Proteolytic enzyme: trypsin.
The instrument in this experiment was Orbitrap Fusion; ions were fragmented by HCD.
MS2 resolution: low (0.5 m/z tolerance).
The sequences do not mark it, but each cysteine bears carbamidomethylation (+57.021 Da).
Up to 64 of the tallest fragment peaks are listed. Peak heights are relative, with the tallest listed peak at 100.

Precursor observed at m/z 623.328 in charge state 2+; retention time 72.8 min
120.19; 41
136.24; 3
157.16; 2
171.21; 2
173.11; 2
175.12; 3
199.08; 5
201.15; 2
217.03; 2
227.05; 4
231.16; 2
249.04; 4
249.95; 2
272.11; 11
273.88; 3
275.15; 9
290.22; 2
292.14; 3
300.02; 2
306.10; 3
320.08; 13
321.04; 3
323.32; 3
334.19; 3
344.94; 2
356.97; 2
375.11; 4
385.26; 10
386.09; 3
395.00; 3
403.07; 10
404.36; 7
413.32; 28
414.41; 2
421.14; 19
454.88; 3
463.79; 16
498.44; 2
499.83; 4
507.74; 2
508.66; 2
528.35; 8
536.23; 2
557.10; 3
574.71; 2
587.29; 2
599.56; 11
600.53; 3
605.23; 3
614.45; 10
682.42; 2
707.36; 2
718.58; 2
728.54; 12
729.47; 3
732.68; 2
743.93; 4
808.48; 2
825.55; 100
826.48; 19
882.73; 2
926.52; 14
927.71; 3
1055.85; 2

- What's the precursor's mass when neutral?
  Neutral mass = 2 × (m/z − 1.00728) = 1244.641 Da.

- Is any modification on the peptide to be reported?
  No reportable modification.

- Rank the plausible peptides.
  DGFTPETILPR - firm, 99%

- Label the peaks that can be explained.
  825.55 y7, 120.19 F immonium, 413.32 y7^2+, 421.14 b4, 826.48 y7 iso1, 463.79 y8^2+, 926.52 y8, 320.08 b3, 728.54 y6, 599.56 y5, 272.11 y2, 614.45 precursor-18^2+, 385.26 y3, 403.07 b4-18, 292.14 a3, 175.12 y1, 729.47 y6 iso1, 927.71 y8 iso1, 600.53 y5 iso1, 386.09 y3 iso1, 498.44 y4, 157.16 y1-18, 173.11 b2, 808.48 y7-17

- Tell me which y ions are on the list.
  y1, y2, y3, y4, y5, y6, y7 and y8.

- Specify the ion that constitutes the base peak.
  m/z: 825.55 | Ion: y7 | Description: the last 7 residues (PETILPR), charge 1+